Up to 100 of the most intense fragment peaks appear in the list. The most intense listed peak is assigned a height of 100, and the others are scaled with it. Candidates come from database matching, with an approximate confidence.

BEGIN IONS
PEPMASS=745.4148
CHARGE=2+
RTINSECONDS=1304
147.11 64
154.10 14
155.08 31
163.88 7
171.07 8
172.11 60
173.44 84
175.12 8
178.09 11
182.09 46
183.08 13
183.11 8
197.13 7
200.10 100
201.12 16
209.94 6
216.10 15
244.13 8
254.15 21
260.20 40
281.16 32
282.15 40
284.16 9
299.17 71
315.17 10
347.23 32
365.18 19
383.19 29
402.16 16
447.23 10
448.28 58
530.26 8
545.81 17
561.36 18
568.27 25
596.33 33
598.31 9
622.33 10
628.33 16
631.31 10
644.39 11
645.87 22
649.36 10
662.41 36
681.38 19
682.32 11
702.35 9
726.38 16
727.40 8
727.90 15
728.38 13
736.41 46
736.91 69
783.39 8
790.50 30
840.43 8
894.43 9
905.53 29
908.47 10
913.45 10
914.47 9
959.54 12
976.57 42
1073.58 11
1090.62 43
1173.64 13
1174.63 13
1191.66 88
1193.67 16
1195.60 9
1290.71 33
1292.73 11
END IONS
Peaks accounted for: y1+ = 147.11, a2+ = 172.11, b2-H2O+ = 182.09, b2-NH3+ = 183.08, internal-VT-H2O = 183.11, b2+ = 200.10, internal-VT = 201.12, internal-TN = 216.10, internal-DK = 244.13, y2+ = 260.20, b3-H2O+ = 281.16, b3-NH3+ = 282.15, b3+ = 299.17, internal-VTN = 315.17, y3+ = 347.23, b4-NH3+ = 383.19, internal-TNAD = 402.16, y4+ = 448.28, y10++ = 545.81, y5+ = 561.36, b6-NH3+ = 568.27, y11++ = 596.33, y6-H2O+ = 644.39, y12++ = 645.87, y6+ = 662.41, y13++ = 681.38, b7-H2O+ = 682.32, precursor-H2O++ = 736.41, precursor-NH3++ = 736.91, y7+ = 790.50, y8+ = 905.53, y9-NH3+ = 959.54, y9+ = 976.57, y10-NH3+ = 1073.58, y10+ = 1090.62, y11-H2O+ = 1173.64, y11-NH3+ = 1174.63, y11+ = 1191.66
ID: QAVTNADKTITSIK
Probability correct: 0.99
Runners-up: none in contention
Modified residues: none
Chemical formula: C63H112N18O23
Calculated mass: 1488.8148 Da
Mass error: +0.2 ppm
Bond coverage: 13 of 13
From protein: Chaperone protein DnaK (dnaK, Q182E8)
Residues: 57-70
Organism: Clostridioides difficile
Precursor neutral mass: 1488.815 Da
Order taken from the database: none

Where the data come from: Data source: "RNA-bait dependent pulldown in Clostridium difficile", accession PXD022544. The sample under study is from Clostridioides difficile 630. Bait RNAs coupled to adaptor-biotin streptavidin Dynabeads M-270; lysate applied, washed, eluted with LDS sample buffer; LC-MS/MS on Orbitrap Fusion. Sample details: strain: 630; material: cell lysate; extract: RNA-bait pull-down eluate (streptavidin beads). The digestion used trypsin. The spectra come from Orbitrap Fusion, and fragmentation was by HCD.